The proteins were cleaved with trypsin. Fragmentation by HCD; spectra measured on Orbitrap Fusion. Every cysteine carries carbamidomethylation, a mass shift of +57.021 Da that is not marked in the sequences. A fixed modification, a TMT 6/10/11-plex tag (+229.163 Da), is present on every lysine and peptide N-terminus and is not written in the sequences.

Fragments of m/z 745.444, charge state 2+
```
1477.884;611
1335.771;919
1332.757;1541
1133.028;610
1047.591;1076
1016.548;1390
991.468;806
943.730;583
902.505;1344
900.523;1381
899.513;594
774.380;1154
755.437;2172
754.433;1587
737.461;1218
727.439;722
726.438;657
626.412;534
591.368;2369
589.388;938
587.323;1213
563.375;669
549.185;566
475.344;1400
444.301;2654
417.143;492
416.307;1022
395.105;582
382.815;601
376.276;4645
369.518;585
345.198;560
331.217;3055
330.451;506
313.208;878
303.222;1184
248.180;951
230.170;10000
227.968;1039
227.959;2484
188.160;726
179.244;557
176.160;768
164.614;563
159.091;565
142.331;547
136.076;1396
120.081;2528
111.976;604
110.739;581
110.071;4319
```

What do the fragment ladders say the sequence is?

The precursor appears at m/z 745.444 with charge 2+; its neutral mass is 1488.873 Da.

y series (read from the C-terminus; start 19.018, water plus a proton):
y1 376.276: +357.258 = K(+229.16)
y2 475.344: +99.068 = V
y3 589.388: +114.044 = N
y5 899.513: +310.125 = a gap that fits F + Y (order open)
MH+ exceeds the last y ion by 590.37, corresponding to a gap, not read here

For the b series, read from the N-terminus and start from a proton (1.007):
b1 331.217: +330.210 = T with the terminal +229.16
b2 444.301: +113.084 = L/I
b3 591.368: +147.067 = F
b4 754.433: +163.065 = Y

Joining the ladders at b 754.433 and y 589.388: 147.07 = F

The spectrum matches TLFYFNVK, whose calculated mass is 1488.875 Da. The ladders do not distinguish L from I.

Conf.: confident, 99%
Assigned peaks: 376.276 -> y1, 475.344 -> y2, 589.388 -> y3, 899.513 -> y5, 331.217 -> b1, 444.301 -> b2, 591.368 -> b3, 754.433 -> b4, 303.222 -> a1, 416.307 -> a2, 563.375 -> a3, 726.438 -> a4, 120.081 -> Imm-F, 136.076 -> Imm-Y, 230.170 -> whole tag